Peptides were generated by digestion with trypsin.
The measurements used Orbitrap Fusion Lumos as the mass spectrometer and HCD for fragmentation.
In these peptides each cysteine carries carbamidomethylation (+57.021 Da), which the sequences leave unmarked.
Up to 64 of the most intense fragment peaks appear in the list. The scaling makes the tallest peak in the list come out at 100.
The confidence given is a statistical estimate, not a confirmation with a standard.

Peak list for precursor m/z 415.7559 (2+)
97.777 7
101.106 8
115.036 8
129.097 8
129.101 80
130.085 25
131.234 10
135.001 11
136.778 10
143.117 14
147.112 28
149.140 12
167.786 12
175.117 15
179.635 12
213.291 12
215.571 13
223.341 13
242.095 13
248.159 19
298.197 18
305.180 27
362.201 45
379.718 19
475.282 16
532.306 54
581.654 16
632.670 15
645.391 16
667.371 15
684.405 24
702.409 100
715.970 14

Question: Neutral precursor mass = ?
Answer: A neutral mass of 829.497 Da follows from (m/z − 1.00728) × 2.

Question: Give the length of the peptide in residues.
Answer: The peptide is 9 residues long.

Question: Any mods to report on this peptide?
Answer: No, none to report.

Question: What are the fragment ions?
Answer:
y8 702.409
y1-H2O 129.101
y6 532.306
y4 362.201
y1 147.112
y3 305.180
y1-NH3 130.085
b8 684.405
y2 248.159
y7 645.391
y5 475.282
b8-NH3 667.371
a1 101.106

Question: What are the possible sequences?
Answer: KGLGIGGTK
Chance of being right: 0.99

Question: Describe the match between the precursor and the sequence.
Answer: Against the calculated m/z of 415.7584, the error is -5.9 ppm.

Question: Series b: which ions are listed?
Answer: b8.

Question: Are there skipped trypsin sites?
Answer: The number of missed sites is 1: after K1.